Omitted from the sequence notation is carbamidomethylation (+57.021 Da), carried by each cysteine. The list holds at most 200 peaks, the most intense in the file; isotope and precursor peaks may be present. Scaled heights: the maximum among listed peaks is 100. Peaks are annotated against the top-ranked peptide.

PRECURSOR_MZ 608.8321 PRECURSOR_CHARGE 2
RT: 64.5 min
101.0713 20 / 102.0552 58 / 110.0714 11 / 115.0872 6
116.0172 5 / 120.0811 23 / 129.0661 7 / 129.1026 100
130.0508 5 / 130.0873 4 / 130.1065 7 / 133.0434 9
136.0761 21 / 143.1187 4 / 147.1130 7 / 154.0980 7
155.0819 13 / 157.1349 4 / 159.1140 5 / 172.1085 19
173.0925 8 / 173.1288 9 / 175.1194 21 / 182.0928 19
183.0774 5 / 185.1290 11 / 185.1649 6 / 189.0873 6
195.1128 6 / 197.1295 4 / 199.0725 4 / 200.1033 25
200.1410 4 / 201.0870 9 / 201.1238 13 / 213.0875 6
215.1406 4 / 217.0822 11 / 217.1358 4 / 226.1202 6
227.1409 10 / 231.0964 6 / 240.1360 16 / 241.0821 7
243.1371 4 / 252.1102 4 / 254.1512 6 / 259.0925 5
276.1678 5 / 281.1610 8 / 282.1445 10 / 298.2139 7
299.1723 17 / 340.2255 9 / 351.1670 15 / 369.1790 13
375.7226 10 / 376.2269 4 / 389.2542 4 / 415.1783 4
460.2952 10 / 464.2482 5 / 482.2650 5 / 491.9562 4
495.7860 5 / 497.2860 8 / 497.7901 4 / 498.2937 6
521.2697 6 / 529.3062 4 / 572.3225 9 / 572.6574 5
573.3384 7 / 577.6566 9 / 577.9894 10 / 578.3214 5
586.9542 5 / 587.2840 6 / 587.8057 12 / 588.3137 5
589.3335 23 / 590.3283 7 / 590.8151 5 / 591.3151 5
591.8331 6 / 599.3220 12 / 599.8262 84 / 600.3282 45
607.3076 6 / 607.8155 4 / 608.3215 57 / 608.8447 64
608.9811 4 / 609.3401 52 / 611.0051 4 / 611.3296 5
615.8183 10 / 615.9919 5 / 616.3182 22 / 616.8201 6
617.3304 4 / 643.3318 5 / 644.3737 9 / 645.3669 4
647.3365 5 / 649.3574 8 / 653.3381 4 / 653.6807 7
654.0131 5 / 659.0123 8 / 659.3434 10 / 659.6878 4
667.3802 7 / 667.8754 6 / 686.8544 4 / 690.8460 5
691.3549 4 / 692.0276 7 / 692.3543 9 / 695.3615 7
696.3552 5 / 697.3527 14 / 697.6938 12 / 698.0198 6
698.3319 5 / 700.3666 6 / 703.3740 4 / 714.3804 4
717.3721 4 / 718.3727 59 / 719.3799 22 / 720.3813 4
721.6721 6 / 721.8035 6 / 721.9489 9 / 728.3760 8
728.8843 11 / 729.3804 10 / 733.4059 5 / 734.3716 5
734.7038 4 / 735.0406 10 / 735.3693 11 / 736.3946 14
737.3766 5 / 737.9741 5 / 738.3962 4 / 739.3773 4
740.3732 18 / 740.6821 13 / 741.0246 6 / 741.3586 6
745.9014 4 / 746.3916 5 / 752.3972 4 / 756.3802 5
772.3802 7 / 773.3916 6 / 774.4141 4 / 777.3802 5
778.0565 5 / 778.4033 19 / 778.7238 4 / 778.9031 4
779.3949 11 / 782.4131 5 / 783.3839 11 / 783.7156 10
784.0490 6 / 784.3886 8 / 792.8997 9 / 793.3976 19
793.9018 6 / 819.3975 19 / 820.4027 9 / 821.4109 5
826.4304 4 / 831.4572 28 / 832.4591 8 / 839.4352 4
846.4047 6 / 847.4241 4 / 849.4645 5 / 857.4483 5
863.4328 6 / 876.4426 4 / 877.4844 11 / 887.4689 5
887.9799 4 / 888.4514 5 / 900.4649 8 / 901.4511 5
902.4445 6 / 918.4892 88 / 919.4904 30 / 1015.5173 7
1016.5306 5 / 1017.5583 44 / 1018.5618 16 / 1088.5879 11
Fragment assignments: a1 (101.0713), Imm-E (102.0552), a2 (172.1085), y1 (175.1194), b2-H2O (182.0928), b2-NH3 (183.0774), b2 (200.1033), y2 (276.1678), b3-H2O (281.1610), b3-NH3 (282.1445), b3 (299.1723), b4-NH3 (369.1790), y3 (389.2542), b5-NH3 (482.2650), y5 (589.3335), precursor-H2O++ (599.8262), precursor-H2O++ isotope (600.3282), y6-H2O (700.3666), y6 (718.3727), y6 isotope (719.3799), y6 2nd isotope (720.3813), y7 (831.4572), y7 isotope (832.4591), y8 (918.4892), y8 isotope (919.4904), y9 (1017.5583), y9 isotope (1018.5618), y10 (1088.5879)
Putative peptide: QAVSLEEALTR (0.99)
Modified residues: none; Elemental formula: C51H89N15O19; Intensity explained: 32%; Backbone bonds with an ion: 9 of 10; Observed mass: 1215.650 Da; Stretches of unproven order: E7-A8

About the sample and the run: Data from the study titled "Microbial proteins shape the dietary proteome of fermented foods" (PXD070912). Recorded for this sample: material: tempeh; extract: SDS lysate, S-Trap tryptic peptides. Protease for the digest: trypsin. MS instrument: Orbitrap Exploris 480 | fragmentation: HCD.